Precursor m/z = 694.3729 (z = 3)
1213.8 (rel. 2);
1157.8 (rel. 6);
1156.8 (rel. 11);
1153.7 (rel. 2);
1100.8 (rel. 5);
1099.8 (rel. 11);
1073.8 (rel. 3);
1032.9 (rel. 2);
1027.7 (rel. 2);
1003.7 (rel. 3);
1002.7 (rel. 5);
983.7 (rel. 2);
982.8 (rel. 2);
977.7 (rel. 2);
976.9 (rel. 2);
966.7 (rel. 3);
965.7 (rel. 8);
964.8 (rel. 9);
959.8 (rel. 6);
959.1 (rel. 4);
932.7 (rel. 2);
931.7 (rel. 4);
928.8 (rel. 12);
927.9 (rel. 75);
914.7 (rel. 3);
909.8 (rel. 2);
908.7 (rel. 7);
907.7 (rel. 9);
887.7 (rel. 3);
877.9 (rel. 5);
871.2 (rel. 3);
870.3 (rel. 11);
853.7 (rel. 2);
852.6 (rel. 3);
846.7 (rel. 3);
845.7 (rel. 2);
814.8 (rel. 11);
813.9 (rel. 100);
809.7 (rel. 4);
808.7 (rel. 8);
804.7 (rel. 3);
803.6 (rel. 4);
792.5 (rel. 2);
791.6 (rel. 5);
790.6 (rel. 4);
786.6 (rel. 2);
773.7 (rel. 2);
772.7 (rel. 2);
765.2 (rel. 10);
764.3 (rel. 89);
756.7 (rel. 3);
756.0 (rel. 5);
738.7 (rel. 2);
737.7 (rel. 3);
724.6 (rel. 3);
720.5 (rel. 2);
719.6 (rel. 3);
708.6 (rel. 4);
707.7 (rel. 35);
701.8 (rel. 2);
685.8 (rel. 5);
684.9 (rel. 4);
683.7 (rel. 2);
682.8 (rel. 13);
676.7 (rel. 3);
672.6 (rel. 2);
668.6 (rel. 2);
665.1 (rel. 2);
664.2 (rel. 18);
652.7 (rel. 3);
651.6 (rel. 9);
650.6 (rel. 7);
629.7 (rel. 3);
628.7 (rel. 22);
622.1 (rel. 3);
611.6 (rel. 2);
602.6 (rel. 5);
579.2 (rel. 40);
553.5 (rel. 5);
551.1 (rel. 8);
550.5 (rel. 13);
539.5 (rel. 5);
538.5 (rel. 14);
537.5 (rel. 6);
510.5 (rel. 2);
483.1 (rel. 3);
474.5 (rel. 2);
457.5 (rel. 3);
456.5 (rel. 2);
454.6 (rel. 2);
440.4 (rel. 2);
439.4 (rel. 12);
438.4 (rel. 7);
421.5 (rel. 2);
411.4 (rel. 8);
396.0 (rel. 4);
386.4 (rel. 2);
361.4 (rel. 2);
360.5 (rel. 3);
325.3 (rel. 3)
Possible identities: {"QVDIVISAVGPAQIHDQYK": 0.99}
Calculated mass: 2080.0953 Da
Share of listed intensity explained: 52%
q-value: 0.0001
Observed mass: 2080.097 Da
Order not shown by the fragments: Q1-V2, P11-K19
Ion assignments:
y9^2: 550.5
y10^2: 579.2
y11^2: 628.7
y12^2: 664.2
y13^2: 707.7
y14^2: 764.3
y15^2: 813.9
y16^2: 870.3
y17^2: 927.9
y9: 1099.8
y9 isotope: 1100.8

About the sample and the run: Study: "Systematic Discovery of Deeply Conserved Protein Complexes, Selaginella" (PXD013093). Source organism: Selaginella moellendorffii. Experimental condition: run type: fraction series; material: green tissue; extract: native protein extract, size exclusion chromatography; fraction: SEC fraction 26. Digestion of the proteins employed trypsin. MS/MS acquired on Orbitrap Fusion Lumos. Fragment tolerance: 0.5 m/z.